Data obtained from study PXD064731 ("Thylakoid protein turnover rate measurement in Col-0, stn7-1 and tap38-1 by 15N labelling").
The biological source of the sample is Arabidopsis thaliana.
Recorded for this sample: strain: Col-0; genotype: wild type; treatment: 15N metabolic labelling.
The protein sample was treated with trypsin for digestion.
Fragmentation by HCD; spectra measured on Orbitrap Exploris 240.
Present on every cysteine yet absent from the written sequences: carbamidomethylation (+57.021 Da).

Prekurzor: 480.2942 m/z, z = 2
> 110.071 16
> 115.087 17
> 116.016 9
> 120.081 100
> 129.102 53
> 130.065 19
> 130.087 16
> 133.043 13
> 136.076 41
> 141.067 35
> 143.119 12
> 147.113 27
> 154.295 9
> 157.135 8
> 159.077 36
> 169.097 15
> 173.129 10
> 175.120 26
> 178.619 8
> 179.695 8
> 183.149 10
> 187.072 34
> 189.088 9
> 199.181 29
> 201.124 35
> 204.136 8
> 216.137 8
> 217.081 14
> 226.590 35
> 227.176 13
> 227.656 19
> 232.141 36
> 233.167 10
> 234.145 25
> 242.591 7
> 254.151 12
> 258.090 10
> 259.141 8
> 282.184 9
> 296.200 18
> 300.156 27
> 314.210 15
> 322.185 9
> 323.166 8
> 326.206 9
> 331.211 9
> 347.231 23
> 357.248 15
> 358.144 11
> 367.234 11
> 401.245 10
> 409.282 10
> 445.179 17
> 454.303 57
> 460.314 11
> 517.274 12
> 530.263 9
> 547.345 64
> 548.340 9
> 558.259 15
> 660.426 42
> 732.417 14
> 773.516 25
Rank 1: ADLLSILSK, probability 0.99
Monoisotopic mass: 958.5699 Da; Error: +4.1 ppm; Bond coverage: 7 of 8; Precursor neutral mass: 958.574 Da; Order not fixed by the main ion series: A1-D2
Annotation:
129.102,y1-H2O
130.087,y1-NH3
147.113,y1
159.077,a2
187.072,b2
216.137,y2-H2O
234.145,y2
296.200,int. LLS-H2O
300.156,b3
314.210,int. LLS
347.231,y3
460.314,y4
547.345,y5
660.426,y6
773.516,y7